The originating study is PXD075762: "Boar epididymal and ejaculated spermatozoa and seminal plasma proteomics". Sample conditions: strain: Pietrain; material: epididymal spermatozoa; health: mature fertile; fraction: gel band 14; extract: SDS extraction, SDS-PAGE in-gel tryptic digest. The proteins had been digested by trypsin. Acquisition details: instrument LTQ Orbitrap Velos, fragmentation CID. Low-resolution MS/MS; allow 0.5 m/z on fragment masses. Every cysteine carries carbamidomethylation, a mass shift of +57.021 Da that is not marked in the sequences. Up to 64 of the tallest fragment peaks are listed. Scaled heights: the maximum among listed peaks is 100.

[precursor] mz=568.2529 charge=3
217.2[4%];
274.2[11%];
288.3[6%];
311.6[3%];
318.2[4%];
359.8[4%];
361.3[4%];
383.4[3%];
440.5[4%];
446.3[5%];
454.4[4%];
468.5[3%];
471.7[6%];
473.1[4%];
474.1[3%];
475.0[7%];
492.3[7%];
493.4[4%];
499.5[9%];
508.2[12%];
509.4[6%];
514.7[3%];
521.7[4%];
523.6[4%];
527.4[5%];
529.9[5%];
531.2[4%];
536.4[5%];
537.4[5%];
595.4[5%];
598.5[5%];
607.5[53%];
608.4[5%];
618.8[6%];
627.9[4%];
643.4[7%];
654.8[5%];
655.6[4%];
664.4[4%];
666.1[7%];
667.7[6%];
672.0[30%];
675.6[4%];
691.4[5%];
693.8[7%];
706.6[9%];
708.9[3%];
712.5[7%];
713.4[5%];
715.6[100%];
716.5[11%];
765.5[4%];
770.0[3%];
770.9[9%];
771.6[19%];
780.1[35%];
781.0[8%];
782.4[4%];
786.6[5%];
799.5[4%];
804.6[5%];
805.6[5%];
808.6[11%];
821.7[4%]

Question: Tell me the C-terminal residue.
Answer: Arginine [R].

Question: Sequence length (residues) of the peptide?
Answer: Length: 14 residues.

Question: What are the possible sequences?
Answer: SGESESEREGFFWR
Chance of being right: 99%

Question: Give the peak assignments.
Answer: y3 +FWR = 508.2; y5 +GF = 712.5; y7^2+ +RE = 499.5; y9^2+ +SE = 607.5; y11^2+ +SE = 715.6; y12^2+ +E = 780.1; y13^2+ +G = 808.6; b3 +SGE = 274.2; y12-18^2+ = 770.9; b12^2+ or y10^2+ = 672.0; y11-18^2+ or b7 = 706.6

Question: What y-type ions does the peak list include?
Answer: y3, y5, y7, y9, y11, y12 and y13.

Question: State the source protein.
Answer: Leucine-rich repeat-containing protein 37A (A0A480VF63), residues 2059 to 2072 (other genes whose proteins hold it: 3).

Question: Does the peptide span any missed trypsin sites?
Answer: The peptide has 1, after R8.

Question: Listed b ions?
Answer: b3.